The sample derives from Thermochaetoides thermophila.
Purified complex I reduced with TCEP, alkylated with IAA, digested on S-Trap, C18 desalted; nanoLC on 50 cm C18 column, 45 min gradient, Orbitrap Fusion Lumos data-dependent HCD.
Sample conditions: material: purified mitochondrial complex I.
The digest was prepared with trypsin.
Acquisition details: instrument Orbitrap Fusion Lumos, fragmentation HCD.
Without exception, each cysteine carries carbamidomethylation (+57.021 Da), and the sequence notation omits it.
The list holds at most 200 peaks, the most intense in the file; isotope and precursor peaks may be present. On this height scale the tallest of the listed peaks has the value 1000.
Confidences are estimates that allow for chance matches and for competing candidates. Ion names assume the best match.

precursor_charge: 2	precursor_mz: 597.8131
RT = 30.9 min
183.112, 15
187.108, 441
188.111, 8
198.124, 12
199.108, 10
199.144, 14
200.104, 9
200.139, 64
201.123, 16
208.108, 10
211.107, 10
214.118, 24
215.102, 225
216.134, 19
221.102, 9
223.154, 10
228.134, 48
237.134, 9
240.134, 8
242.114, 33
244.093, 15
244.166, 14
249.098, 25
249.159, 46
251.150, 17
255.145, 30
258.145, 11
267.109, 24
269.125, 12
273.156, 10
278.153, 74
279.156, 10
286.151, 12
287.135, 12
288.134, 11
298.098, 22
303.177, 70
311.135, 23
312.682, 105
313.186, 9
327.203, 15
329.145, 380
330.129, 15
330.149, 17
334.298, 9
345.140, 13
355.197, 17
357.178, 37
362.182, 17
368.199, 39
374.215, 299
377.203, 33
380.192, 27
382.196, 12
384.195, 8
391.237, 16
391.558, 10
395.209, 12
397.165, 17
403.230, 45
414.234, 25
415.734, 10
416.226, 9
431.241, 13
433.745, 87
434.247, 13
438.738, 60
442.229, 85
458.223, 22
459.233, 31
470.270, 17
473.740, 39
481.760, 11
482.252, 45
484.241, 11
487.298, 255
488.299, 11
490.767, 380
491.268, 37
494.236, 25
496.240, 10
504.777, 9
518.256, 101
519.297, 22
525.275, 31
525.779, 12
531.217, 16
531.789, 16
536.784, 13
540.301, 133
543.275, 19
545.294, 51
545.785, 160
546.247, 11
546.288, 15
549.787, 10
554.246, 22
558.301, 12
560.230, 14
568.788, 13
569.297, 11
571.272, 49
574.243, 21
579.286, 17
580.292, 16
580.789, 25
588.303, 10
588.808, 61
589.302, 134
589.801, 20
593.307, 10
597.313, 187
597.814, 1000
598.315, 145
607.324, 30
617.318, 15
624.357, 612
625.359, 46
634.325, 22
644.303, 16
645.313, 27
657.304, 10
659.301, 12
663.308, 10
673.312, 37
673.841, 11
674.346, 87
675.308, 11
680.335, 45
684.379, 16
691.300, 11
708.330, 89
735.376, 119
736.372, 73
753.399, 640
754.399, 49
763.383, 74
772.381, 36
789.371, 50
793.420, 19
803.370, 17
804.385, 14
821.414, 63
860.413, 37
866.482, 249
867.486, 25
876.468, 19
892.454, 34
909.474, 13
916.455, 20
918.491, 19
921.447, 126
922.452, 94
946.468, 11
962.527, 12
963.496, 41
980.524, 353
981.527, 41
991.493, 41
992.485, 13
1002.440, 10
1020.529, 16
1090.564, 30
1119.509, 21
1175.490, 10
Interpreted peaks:
- 303.177: y2
- 374.215: y3
- 487.298: y4
- 624.357: y5
- 312.682: y5^2
- 753.399: y6
- 377.203: y6^2
- 866.482: y7
- 433.745: y7^2
- 980.524: y8
- 490.767: y8^2
- 540.301: y9^2
- 215.102: b2
- 329.145: b3
- 442.229: b4
- 571.272: b5
- 708.330: b6
- 821.414: b7
- 892.454: b8
- 286.151: y2-17
- 470.270: y4-17
- 368.199: y6-18^2
- 963.496: y8-17
- 481.760: y8-18^2
- 482.252: y8-17^2
- 531.789: y9-17^2
- 311.135: b3-18
- 554.246: b5-17
- 691.300: b6-17
- 804.385: b7-17
- 187.108: a2
- 414.234: a4
- 543.275: a5
- 680.335: a6
- 793.420: a7
- 588.808: prec-18^2
- 589.302: prec-17^2
- 597.814: prec^2
- 200.104: int(AQ)
- 200.139: int(NL-28)
- 214.118: int(VN)
- 223.154: int(HI-28)
- 228.134: int(NL)
- 249.098: int(EH-18)
- 251.150: int(HI)
- 267.109: int(EH)
- 313.186: int(IAQ)
- 327.203: int(VNL)
- 357.178: int(NLE)
- 362.182: int(LEH-18)
- 380.192: int(LEH)
- 494.236: int(NLEH)
- 188.111: a2 iso1
- 330.149: b3 iso1
- 434.247: y7^2 iso1
- 488.299: y4 iso1
- 491.268: y8^2 iso1
- 589.801: prec-17^2 iso1
- 598.315: prec^2 iso1
- 625.359: y5 iso1
- 754.399: y6 iso1
- 867.486: y7 iso1
- 981.527: y8 iso1
Best match: DVNLEHIAQR, 99%
Modified residues: none
Molecular formula: C50H83N17O17
Monoisotopic mass: 1193.6153 Da
Error: -3.0 ppm
Matched intensity: 71%
Protein's organism: Chaetomium thermophilum